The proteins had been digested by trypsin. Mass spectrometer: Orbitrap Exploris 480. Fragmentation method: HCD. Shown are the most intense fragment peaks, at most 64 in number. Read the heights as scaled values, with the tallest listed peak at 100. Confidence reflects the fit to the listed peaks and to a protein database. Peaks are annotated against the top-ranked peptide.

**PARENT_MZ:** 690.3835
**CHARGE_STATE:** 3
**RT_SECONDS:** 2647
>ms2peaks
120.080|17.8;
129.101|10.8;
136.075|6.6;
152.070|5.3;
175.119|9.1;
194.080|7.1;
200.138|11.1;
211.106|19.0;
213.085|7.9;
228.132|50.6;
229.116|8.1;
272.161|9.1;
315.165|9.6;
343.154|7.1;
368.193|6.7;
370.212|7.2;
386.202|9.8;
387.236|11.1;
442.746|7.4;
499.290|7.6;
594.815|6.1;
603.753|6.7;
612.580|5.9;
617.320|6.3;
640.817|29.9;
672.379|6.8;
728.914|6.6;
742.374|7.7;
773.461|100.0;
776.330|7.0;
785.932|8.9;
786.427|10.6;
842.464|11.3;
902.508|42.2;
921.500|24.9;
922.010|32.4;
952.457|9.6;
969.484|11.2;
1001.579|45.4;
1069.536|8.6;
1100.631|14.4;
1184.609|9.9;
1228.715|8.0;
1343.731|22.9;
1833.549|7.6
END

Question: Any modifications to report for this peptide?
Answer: The answer is no.

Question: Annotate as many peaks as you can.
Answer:
  773.461 y6
  387.236 y6^2
  902.508 y7
  1001.579 y8
  1100.631 y9
  1228.715 y10
  1343.731 y11
  672.379 y11^2
  728.914 y12^2
  785.932 y13^2
  842.464 y14^2
  921.500 y16^2
  228.132 b2
  315.165 b3
  386.202 b4
  499.290 b5
  969.484 b9
  129.101 y1-H2O
  442.746 y7-H2O^2
  211.106 b2-NH3
  368.193 b4-H2O
  952.457 b9-NH3
  200.138 a2
  229.116 internal-ID
  272.161 internal-SAL
  136.075 imm Y
  786.427 y13^2 M+1
  922.010 y16^2 M+1

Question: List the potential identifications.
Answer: VQSALNIDQVVEPYIRPK [99%]

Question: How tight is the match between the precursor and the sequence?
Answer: -1.5 ppm, based on a calculated m/z of 690.3845.